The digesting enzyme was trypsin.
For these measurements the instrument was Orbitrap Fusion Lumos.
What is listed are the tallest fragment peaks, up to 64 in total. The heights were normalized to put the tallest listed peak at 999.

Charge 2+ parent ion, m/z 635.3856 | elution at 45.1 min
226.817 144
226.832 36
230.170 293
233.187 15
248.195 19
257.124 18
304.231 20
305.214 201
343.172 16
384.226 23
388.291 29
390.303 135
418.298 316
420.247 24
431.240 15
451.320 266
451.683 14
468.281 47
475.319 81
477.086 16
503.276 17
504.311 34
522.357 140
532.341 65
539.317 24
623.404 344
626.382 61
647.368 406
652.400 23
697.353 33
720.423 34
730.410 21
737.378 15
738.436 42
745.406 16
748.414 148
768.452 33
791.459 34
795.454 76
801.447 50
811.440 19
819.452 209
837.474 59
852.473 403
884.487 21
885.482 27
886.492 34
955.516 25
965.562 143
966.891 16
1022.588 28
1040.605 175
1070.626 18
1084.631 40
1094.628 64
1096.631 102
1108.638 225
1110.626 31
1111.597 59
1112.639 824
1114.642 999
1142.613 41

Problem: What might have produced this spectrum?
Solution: [TMTpro]-LGGDTAK[TMTpro] (confident, 99%)

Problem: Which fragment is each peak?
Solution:
ion	m/z
b4	647.368
y6	852.473
y3	623.404
b1	418.298
y1	451.320
b6	819.452
cleaved tag	305.214
b5	748.414
y2	522.357
a1	390.303
b2	475.319
y5	795.454
b3	532.341
parent-H2O++	626.382
b6-H2O	801.447
y4	738.436
y4-H2O	720.423
a6	791.459
b5-H2O	730.410

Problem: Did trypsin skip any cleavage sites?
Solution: None present.

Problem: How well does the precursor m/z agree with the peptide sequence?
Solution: The error is -1.5 ppm relative to the theoretical m/z of 635.3865.

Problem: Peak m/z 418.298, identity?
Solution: Peak m/z 418.298 -> b1: the first residue (L), charge 1+.

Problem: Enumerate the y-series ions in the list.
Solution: y1, y2, y3, y4, y5 and y6.